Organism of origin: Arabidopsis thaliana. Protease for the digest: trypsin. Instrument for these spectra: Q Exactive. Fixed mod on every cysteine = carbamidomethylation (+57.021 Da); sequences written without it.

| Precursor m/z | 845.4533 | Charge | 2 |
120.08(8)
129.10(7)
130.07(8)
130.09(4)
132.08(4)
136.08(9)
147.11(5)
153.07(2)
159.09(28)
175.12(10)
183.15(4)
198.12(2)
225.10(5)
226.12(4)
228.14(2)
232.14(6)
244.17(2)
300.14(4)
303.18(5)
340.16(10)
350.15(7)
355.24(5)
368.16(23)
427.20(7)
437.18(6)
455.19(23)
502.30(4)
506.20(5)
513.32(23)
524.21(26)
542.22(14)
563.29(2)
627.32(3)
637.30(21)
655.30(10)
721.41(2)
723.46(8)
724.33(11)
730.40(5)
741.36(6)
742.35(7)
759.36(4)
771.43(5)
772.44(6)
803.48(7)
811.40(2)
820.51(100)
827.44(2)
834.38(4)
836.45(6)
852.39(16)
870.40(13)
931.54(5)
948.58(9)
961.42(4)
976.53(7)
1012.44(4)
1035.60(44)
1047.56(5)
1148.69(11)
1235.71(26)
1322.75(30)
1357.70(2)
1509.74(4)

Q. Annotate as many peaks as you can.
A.
- y1, 175.12
- y2, 232.14
- y3, 303.18
- y5, 513.32
- y7, 723.46
- y8, 820.51
- y9, 948.58
- y10, 1035.60
- y11, 1148.69
- y12, 1235.71
- y13, 1322.75
- y14^2+, 730.40
- b3, 368.16
- b4, 455.19
- b5, 542.22
- b6, 655.30
- b8, 870.40
- y8-NH3, 803.48
- y9-NH3, 931.54
- y14-H2O^2+, 721.41
- b3-H2O, 350.15
- b4-H2O, 437.18
- b5-H2O, 524.21
- b6-H2O, 637.30
- b7-H2O, 724.33
- b8-H2O, 852.39
- a3, 340.16
- a4, 427.20
- a6, 627.32
- precursor-H2O^2+, 836.45
- internal-QP-CO, 198.12
- internal-HS, 225.10
- internal-QP, 226.12

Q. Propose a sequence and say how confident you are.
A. [Acetyl]-STHSSISQPPLPLAGR
Assignment confidence: 99%

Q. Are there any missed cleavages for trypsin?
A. No.

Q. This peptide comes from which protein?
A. NADPH-dependent aldehyde reductase-like protein, chloroplastic (At3g03980, Q9SQR4), residues 2 to 17; the same sequence is also encoded elsewhere (other genes: 1).

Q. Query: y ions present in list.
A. y1, y2, y3, y5, y7, y8, y9, y10, y11, y12, y13 and y14.